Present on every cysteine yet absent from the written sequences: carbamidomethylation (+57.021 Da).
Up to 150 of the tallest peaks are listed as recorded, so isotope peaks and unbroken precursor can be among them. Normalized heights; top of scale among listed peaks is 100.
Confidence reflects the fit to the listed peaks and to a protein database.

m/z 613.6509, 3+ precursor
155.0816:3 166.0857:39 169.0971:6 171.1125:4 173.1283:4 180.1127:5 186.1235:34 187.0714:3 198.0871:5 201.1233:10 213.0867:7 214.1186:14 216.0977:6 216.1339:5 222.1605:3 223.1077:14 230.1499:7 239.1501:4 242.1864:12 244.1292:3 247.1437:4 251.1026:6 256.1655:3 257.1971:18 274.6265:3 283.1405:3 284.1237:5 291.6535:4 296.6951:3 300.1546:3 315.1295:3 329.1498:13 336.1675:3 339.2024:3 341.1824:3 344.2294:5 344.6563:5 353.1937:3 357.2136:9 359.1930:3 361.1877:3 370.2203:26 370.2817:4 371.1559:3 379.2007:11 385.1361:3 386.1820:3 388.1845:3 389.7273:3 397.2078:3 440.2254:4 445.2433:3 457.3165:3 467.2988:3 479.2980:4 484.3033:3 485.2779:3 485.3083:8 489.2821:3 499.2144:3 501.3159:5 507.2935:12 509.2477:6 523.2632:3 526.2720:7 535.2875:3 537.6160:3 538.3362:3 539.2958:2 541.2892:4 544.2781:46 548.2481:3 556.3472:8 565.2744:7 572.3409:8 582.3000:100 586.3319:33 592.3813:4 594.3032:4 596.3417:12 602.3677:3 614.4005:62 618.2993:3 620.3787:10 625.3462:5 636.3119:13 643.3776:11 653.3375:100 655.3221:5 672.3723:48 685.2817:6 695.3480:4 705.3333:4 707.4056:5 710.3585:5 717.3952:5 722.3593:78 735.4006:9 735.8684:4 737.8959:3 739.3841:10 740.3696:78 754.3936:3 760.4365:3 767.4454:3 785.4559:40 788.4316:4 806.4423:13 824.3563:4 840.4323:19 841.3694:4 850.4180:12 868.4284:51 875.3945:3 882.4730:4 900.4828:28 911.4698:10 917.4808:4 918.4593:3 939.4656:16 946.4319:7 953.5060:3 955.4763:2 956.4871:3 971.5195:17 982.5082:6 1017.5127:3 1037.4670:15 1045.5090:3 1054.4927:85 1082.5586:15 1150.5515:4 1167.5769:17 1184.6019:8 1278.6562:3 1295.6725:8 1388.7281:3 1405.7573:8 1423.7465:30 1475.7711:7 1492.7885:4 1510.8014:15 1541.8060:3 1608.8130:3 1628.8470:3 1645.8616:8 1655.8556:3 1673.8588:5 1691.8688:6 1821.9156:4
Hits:
  NVRPDASQADIKKSYF 0.99
Formula: C81H127N23O26
Monoisotopic mass: 1837.9323 Da
Error: -0.8 ppm
Bond coverage: 12 of 15
From protein: DNaJ domain (Prokaryotic heat shock protein) (dnj-19, O16303)
Position in protein: 19-34
Organism: Caenorhabditis elegans
Neutral mass: 1837.931 Da
Residues whose order the peaks leave open: N1-V2, P4-D5, K13-S14
Fragment matches: y1 at 166.0857, y2 at 329.1498, y4 at 544.2781, y5 at 672.3723, y6 at 785.4559, y7 at 900.4828, y8 at 971.5195, b2 at 214.1186, b3 at 370.2203, b5 at 582.3000, b5^2+ at 291.6535, b6 at 653.3375, b7 at 740.3696, b8 at 868.4284, b9 at 939.4656, b10 at 1054.4927, b11 at 1167.5769, b12 at 1295.6725, b14 at 1510.8014, b15 at 1673.8588, y4-18 at 526.2720, y6-18 at 767.4454, y7-18 at 882.4730, y8-18 at 953.5060, y9-17 at 1082.5586, y9-18^2+ at 541.2892, y14-17 at 1608.8130, b3-17 at 353.1937, b5-17 at 565.2744, b5-17^2+ at 283.1405, b6-17 at 636.3119, b7-18 at 722.3593, b8-18 at 850.4180, b10-17 at 1037.4670, b11-17 at 1150.5515, b12-17 at 1278.6562, b13-18 at 1405.7573, b14-18 at 1492.7885, b15-18 at 1655.8556, a2 at 186.1235, a6 at 625.3462, a8 at 840.4323, a9 at 911.4698, a15 at 1645.8616, internal DA at 187.0714, internal SQ-18 at 198.0871, internal PD at 213.0867, internal SQ at 216.0977, internal KS at 216.1339, internal SY-28 at 223.1077, internal IK at 242.1864, internal SY at 251.1026, internal KK at 257.1971, internal PDA at 284.1237, internal ADI at 300.1546, internal QAD at 315.1295, internal KKS at 344.2294, internal DIK at 357.2136, internal KSY-18 at 361.1877, internal IKK at 370.2817, internal PDAS at 371.1559, internal KSY at 379.2007, internal RPDA at 440.2254, internal IKKS at 457.3165, internal DIKK at 485.3083, internal PDASQ at 499.2144, internal KKSY at 507.2935

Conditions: The sample analysed here came from Caenorhabditis elegans. Experimental condition: strain: syp-4::ha(ie29); gfp::cosa-1(meIs8); genotype: HA-tagged SYP-4, GFP-tagged COSA-1; material: meiotic nuclei from germline; time: young adult (48 hours after L1); medium: peptone-enriched nematode growth medium with E. coli OP50; treatment: bait: anti-HA antibody (SYP-4::HA); extract: anti-HA immunoprecipitation, in-gel digestion. The peptides come from proteins digested with chymotrypsin.